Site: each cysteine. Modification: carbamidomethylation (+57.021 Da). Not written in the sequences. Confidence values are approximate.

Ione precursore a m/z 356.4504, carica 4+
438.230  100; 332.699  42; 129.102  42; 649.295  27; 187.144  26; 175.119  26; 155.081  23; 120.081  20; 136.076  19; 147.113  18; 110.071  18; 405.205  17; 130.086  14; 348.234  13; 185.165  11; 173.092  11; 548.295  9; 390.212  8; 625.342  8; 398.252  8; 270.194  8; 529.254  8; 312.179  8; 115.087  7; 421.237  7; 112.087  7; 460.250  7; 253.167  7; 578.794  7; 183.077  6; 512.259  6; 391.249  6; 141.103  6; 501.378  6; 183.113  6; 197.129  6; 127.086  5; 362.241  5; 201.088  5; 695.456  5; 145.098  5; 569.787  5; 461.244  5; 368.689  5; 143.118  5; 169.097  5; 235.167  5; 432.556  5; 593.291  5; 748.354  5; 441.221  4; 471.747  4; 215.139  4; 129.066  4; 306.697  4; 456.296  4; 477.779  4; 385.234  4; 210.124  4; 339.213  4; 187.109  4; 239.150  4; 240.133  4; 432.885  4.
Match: LRQVTAELAEHR - very likely, 90%
Molecular formula: C60H103N21O19
Share of listed intensity explained: 16%
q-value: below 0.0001
Protein match: PH and SEC7 domain-containing protein 2 (Psd2, Q6P1I6)
Protein positions: 664-675
Protein's organism: Mus musculus
Precursor neutral mass: 1421.772 Da
Residues whose order the peaks leave open: L1-R2, V4-E7
Fragment ions:
175.119: y1
312.179: y2
441.221: y3
512.259: y4
625.342: y5
270.194: b2
398.252: b3
368.689: y6-H2O^2+
253.167: b2-NH3
127.086: b2-NH3^2+
110.071: imm(H)
112.087: imm(R-NH3)

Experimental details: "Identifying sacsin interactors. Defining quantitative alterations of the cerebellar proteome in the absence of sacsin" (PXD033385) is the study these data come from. The study covers Homo sapiens and Mus musculus. Conditions of this sample: strain: C57BL/6; material: cerebellum; genotype: wild type; extract: whole tissue lysate (8 M urea); method: Orbitrap Exploris 480. The proteins had been digested by trypsin. Fragmentation method: HCD.